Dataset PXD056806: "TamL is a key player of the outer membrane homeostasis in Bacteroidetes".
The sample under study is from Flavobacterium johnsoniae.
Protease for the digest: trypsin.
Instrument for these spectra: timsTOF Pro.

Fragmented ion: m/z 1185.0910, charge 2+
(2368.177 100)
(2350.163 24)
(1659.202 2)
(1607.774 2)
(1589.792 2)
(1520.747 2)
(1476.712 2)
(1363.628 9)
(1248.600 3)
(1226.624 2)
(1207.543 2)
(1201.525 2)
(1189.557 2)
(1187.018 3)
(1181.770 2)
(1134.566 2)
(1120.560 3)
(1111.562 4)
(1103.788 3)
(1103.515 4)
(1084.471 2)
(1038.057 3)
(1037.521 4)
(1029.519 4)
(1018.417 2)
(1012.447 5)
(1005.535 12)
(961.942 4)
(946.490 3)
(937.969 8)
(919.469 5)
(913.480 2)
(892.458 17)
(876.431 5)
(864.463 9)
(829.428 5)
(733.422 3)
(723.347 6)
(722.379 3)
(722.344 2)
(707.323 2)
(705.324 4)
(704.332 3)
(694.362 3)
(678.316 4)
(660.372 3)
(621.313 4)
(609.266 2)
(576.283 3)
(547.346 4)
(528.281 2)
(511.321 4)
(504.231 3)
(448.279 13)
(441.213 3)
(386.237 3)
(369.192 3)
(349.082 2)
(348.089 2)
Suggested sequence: FFAENLGILDNNTADDAVTTVK as its M+1 isotope
Estimated confidence: 0.90
Annotated peaks: y4 (448.28), y5 (547.35), y7 (733.42), y9 (919.47), y11 (1134.57), y12 (1248.60), y13 (1363.63), y14 (1476.71), y15 (1589.79), y20++ (1037.52), b5 (609.27), b6 (722.34), b8 (892.46), b9 (1005.54), b10 (1120.56), b14 (1520.75), b6-H2O (704.33), b6-NH3 (705.32), a8 (864.46), b6 isotope (723.35)